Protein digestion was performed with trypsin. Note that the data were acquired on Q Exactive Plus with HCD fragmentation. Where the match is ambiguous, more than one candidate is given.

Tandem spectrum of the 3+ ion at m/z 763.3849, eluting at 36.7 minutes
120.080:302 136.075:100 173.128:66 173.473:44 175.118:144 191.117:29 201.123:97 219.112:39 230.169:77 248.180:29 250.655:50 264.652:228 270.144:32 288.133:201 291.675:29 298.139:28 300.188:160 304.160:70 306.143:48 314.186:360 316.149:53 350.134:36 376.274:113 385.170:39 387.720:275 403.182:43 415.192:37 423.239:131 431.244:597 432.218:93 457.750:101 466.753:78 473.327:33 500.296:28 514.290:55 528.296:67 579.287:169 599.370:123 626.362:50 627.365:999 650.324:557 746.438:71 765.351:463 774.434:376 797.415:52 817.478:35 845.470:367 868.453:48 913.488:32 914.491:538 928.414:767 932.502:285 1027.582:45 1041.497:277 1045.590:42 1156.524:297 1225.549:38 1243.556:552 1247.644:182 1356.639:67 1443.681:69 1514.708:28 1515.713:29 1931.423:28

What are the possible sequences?
[+229.1629]-SNPVFASLSDLYDAFQER
Posterior probability: 0.99

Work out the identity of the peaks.
120.080 (F immonium); 136.075 (Y immonium); 173.128 (internal SL-CO); 175.118 (y1); 191.117 (internal FA-CO); 201.123 (internal SL); 219.112 (internal FA); 230.169 (cleaved tag); 288.133 (internal FAS-H2O); 298.139 (internal LSD-H2O); 304.160 (y2); 306.143 (internal FAS); 316.149 (internal LSD); 350.134 (internal YDA); 403.182 (internal SLSD); 415.192 (y3-NH3); 431.244 (b2); 432.218 (y3); 500.296 (a3); 528.296 (b3); 579.287 (y4); 599.370 (a4); 627.365 (b4); 650.324 (y5); 746.438 (a5); 765.351 (y6); 774.434 (b5); 817.478 (a6); 845.470 (b6); 914.491 (b7-H2O); 928.414 (y7); 932.502 (b7); 1027.582 (b8-H2O); 1041.497 (y8); 1045.590 (b8); 1156.524 (y9); 1225.549 (y10-H2O); 1243.556 (y10); 1247.644 (b10); 1356.639 (y11); 1443.681 (y12); 1514.708 (y13); 1515.713 (y13 isotope)